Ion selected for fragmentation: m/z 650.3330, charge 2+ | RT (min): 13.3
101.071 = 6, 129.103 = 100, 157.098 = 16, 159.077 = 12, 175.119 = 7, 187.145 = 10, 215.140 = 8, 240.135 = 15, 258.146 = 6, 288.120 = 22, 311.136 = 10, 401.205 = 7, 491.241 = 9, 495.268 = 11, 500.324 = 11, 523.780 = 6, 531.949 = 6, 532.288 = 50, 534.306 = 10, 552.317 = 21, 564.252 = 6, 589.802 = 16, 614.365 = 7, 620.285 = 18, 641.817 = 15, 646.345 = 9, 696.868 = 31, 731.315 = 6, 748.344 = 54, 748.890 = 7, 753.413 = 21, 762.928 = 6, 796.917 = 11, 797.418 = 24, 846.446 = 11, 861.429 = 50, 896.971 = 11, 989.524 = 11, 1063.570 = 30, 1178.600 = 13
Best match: (pyro)-QAQKLQENMAR (confidence 99%)
Calculated monoisotopic mass: 1298.6401 Da | Explained intensity: 32%
Identified fragments:
101.071 immonium Q
175.119 y(1)
311.136 b(3)
491.241 y(4)
495.268 y(8)++
534.306 b(5)-H2O
552.317 b(5)
620.285 y(5)
641.817 precursor-NH3++
731.315 y(6)-NH3
748.344 y(6)
861.429 y(7)
989.524 y(8)
Likely also present: GVTGEITIDPNTHNPQKK, 3+, precursor 650.34. Ions: b(2) 157.098, b(3) 258.146, y(4) 500.324, y(5) 614.365, y(9) 1063.570, y(10) 1178.600

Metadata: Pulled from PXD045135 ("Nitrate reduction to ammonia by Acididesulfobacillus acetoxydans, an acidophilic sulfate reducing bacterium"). The sample under study is from Acididesulfobacillus acetoxydans. Recorded for this sample: strain: DSM 29876; material: cells; medium: anoxic basal medium with glycerol and yeast extract; time: mid-exponential phase; treatment: sulfate as electron acceptor (20 mM sulfate). Enzymatic digestion was performed using trypsin. Acquired on Orbitrap Exploris 480 with HCD.